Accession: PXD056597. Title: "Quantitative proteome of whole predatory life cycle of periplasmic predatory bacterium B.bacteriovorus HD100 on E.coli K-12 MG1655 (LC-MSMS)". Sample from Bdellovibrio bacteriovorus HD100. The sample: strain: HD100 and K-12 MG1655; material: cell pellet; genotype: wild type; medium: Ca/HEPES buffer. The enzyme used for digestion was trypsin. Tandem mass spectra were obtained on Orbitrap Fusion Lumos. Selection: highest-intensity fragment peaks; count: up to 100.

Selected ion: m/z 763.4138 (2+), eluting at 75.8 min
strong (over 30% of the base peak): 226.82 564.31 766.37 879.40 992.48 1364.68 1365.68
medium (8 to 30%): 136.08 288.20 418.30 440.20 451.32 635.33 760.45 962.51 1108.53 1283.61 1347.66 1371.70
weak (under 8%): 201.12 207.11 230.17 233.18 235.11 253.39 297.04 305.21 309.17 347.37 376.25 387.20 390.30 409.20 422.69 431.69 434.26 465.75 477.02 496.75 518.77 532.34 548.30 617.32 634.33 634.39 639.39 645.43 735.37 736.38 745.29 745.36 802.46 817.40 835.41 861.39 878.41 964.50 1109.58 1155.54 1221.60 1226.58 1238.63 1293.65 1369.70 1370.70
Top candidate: [+304.2071]-INLDSDFEIR, 0.90; or [+304.2071]-INIDSDFEIR, 0.05
Mass alone cannot separate the I and L versions.
Modified residues: a TMTpro tag on the N-terminus | Formula: C61[13C]7H109N15[15N]2O22 | Precursor error: +1.4 ppm | Share of listed intensity explained: 23% | Bonds covered: 7 of 9 | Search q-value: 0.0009 | Neutral mass: 1524.813 Da | Stretches of unproven order: S5-D6, I9-R10
Assignments, taking the likeliest candidate: 288.20 -> y2; 305.21 -> cleaved tag; 390.30 -> a1; 418.30 -> b1; 532.34 -> b2; 564.31 -> y4; 645.43 -> b3; 760.45 -> b4; 766.37 -> y6; 962.51 -> b6; 1108.53 -> y9; 1109.58 -> b7; 1221.60 -> b8-NH3; 1238.63 -> b8